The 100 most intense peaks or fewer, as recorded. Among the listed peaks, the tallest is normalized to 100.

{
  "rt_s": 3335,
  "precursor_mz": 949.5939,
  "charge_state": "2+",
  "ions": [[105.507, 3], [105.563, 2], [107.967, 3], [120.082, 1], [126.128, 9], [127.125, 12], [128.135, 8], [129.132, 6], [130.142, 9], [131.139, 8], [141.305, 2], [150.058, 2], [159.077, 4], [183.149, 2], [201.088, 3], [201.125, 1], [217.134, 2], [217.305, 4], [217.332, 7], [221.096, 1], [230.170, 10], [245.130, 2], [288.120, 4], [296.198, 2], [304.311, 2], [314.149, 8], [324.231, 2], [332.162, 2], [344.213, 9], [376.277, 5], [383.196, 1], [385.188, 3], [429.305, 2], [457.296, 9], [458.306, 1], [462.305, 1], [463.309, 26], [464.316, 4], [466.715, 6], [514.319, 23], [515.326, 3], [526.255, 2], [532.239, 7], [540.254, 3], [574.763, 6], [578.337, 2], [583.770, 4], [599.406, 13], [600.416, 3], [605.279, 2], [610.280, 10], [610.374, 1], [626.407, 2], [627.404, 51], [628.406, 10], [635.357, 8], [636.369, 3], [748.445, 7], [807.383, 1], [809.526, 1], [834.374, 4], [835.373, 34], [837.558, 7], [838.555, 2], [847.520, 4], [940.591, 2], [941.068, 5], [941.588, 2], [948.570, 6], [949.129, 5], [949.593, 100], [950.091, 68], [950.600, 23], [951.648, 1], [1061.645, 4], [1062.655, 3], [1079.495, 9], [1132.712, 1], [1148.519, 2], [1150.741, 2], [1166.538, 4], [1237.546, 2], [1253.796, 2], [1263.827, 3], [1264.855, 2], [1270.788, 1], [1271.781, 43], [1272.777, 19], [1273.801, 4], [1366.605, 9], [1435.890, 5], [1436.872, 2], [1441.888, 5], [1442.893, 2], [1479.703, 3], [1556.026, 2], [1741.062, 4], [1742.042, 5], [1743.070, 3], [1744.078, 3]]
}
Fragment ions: 126.128 [tag reporter]; 127.125 [tag reporter]; 128.135 [tag reporter]; 129.132 [tag reporter]; 130.142 [tag reporter]; 131.139 [tag reporter]; 201.125 [int TV]; 230.170 [tag ion]; 324.231 [int IPI]; 344.213 [b1+]; 376.277 [y1+]; 429.305 [a2+]; 457.296 [b2+]; 463.309 [y2+]; 464.316 [y2+ isotope]; 514.319 [b3+]; 515.326 [b3+ isotope]; 578.337 [y3+]; 599.406 [a4+]; 610.374 [b4-NH3+]; 627.404 [b4+]; 628.406 [b4+ isotope]; 635.357 [y4+]; 748.445 [y5+]; 847.520 [y6+]; 940.591 [prec-H2O++]; 949.593 [prec++]; 950.091 [prec++ isotope]; 950.600 [prec++ 2nd isotope]; 1061.645 [y8+]; 1062.655 [y8+ isotope]; 1150.741 [b9+]; 1263.827 [b10+]; 1271.781 [y10+]; 1272.777 [y10+ isotope]; 1435.890 [b12+]; 1441.888 [y12+]; 1442.893 [y12+ isotope]
Candidates:
1) [+229.1629]-NLGIPILTVLGDSK[+229.1629], secure, 99%
PTMs: a TMT 6/10/11-plex tag on the N-terminus and a TMT 6/10/11-plex tag on K14; Molecular formula: C81[13C]8H154N18[15N]2O24; Theoretical neutral mass: 1897.1654 Da; Precursor error: +4.1 ppm; Species: Rattus norvegicus; Observed mass: 1897.173 Da

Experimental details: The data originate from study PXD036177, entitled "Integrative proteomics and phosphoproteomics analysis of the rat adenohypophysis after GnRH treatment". The specimen is from Rattus norvegicus. Digestion enzyme: trypsin. Setup: Q Exactive HF, HCD.